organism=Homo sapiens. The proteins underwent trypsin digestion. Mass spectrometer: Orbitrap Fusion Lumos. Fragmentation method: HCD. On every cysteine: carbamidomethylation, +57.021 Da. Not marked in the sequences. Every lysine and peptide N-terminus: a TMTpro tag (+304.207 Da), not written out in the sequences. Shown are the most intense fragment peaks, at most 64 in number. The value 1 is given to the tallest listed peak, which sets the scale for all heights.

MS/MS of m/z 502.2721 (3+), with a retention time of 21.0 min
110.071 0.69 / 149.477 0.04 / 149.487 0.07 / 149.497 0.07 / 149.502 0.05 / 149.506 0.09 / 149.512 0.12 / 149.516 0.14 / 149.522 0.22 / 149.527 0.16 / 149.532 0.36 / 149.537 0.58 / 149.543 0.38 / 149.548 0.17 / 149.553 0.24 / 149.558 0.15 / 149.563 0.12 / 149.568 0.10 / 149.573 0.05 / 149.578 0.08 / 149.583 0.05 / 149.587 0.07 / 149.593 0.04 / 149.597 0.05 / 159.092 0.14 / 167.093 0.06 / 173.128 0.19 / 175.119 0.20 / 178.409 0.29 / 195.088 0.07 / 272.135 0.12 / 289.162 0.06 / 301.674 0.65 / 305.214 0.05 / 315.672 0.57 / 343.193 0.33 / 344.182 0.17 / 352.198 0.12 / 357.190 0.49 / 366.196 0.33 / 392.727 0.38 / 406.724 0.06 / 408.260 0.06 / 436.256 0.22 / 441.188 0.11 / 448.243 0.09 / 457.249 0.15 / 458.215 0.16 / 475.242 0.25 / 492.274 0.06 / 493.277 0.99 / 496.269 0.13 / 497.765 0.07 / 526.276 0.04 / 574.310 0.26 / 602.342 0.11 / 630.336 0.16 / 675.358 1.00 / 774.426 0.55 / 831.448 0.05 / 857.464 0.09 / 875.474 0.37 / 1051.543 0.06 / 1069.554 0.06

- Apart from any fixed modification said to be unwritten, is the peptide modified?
  No.

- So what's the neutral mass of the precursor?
  That works out to 1503.794 Da: (m/z − 1.00728) × 3.

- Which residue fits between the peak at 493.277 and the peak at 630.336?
  For a gap of 137.059, the match is histidine (H), with residue mass 137.059.

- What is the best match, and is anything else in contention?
    MGHTVTVWNR - very strong, 99%

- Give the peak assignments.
  y1 175.119 | y2 289.162 | y3 475.242 | y4 574.310 | y5 675.358 | y6 774.426 | y7 875.474 | y9 1069.554 | b1 436.256 | b2 493.277 | b3 630.336 | b3^2 315.672 | b4^2 366.196 | y2-17 272.135 | y3-17 458.215 | y7-18 857.464 | y8-18^2 497.765 | y9-18 1051.543 | y9-18^2 526.276 | b4-18^2 357.190 | b5-18^2 406.724 | b6-18^2 457.249 | a1 408.260 | a3 602.342 | precursor-18^3 496.269 | int GH-28 167.093 | int GH 195.088 | imm. H 110.071 | imm. W 159.092 | cleaved tag 305.214

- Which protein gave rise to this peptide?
  Cytokine-like nuclear factor N-PAC (GLYR1, Q49A26), residues 289 to 298.

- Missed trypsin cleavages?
  No, none.